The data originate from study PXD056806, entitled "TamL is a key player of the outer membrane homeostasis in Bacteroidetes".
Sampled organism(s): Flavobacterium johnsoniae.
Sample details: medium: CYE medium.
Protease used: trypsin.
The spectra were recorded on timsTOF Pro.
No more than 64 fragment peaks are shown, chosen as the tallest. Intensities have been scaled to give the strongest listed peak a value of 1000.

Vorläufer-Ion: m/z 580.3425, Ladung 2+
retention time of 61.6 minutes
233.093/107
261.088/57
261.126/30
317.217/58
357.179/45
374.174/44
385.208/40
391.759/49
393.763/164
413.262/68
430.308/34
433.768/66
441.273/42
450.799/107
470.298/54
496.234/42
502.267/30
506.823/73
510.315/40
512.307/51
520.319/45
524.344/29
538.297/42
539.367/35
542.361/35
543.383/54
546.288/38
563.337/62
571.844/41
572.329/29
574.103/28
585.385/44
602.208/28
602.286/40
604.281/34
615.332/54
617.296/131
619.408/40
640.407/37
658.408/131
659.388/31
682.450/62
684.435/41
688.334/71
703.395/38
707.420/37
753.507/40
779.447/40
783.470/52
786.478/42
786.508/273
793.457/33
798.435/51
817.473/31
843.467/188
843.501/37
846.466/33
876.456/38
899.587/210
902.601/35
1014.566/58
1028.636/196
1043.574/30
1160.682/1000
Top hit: MEIKDLLVAK, probability 99%
PTMs: none; Elemental formula: C52H94N12O15S; Calculated monoisotopic mass: 1158.6682 Da; Precursor error: +1.9 ppm; Backbone bonds with an ion: 7 of 9; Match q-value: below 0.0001; Protein: Iron complex outermembrane recepter protein (SAMN05444388_103414, A0A1M5LCE9); Residues: 508-517; Taxon: Flavobacterium johnsoniae; Measured neutral mass: 1158.670 Da
Fragment annotation: 317.217 -> y(3) +VAK; 430.308 -> y(4) +L; 543.383 -> y(5) +L; 658.408 -> y(6) +D; 786.508 -> y(7) +K; 393.763 -> y(7)^2; 899.587 -> y(8) +I; 1028.636 -> y(9) +E; 261.088 -> b(2) +ME; 374.174 -> b(3) +I; 502.267 -> b(4) +K; 617.296 -> b(5) +D; 843.467 -> b(7) +LL; 640.407 -> y(6)-H2O; 357.179 -> b(6)-NH3^2; 233.093 -> a(2); 441.273 -> DLLV internal; 470.298 -> IKDL internal